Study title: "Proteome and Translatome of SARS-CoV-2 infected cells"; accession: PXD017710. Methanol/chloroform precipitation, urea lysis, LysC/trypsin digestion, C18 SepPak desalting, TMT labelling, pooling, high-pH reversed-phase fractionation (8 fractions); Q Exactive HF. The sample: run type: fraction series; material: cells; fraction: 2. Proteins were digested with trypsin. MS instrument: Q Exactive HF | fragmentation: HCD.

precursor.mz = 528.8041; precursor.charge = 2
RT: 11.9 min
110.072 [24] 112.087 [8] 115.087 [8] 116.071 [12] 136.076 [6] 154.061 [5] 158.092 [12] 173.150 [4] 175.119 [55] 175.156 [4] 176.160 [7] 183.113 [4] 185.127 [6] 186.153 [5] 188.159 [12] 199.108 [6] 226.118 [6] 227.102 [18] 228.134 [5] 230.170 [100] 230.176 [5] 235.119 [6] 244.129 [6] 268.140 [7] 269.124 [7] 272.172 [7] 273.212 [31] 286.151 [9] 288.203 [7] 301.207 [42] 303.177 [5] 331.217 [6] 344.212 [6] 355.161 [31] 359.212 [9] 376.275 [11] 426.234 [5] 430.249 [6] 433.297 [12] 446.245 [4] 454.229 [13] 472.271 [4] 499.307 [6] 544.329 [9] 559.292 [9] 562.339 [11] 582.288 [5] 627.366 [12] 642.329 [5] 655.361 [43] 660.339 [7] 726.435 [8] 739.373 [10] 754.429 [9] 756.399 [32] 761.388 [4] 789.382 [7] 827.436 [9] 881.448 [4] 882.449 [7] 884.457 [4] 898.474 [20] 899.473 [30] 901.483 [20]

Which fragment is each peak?
y1 175.119; y2 303.177; y6 756.399; b1 301.207; b4 655.361; b5 754.429; y1-NH3 158.092; y2-NH3 286.151; y6-NH3 739.373; a1 273.212; a3 499.307; a4 627.366; a5 726.435; internal PEQ 355.161; internal PEQV 454.229; internal PEQVQ 582.288; immonium R-NH3 112.087; cleaved tag 230.170

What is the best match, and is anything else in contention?
[TMT6plex]-APEQVQR
Match confidence: 0.85